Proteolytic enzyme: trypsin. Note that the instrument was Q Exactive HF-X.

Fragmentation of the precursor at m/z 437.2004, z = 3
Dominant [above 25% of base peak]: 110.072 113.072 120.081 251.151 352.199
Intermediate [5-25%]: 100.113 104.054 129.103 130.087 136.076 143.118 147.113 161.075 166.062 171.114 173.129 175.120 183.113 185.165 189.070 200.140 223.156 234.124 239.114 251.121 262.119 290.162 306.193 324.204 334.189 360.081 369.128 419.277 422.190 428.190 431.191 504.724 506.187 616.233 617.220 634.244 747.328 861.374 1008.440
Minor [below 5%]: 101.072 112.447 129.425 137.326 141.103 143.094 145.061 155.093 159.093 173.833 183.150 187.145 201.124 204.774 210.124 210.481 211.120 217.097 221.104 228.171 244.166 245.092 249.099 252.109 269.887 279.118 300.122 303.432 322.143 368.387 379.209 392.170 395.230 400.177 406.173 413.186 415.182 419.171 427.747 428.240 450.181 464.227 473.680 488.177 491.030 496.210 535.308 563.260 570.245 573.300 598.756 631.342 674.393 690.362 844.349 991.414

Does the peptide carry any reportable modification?
Yes. To be listed: cysteinylation on C9.

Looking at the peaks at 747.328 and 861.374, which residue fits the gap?
The peaks are 114.046 apart, matching asparagine (N) with residue mass 114.043.

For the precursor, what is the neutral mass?
Subtract 1.00728 from the m/z and multiply the result by 3: 1308.579 Da.

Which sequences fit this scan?
LGMFNIQHC[Cysteinyl]K (confidence 0.90)

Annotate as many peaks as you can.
[(120.081, "imm. F"), (110.072, "imm. H"), (1008.440, "y7"), (861.374, "y6"), (506.187, "y3"), (104.054, "imm. M"), (129.103, "y1-H2O"), (747.328, "y5"), (369.128, "y2"), (147.113, "y1"), (504.724, "y7++"), (143.118, "a2"), (617.220, "y4-NH3"), (130.087, "y1-NH3"), (634.244, "y4"), (616.233, "y4-H2O"), (171.114, "b2"), (431.191, "y6++"), (844.349, "y6-NH3"), (450.181, "int(GMFN)"), (991.414, "y7-NH3"), (598.756, "y9++"), (570.245, "y8++"), (496.210, "y7-NH3++"), (379.209, "int(IQH)"), (563.260, "b5"), (101.072, "imm. Q"), (488.177, "y3-H2O")]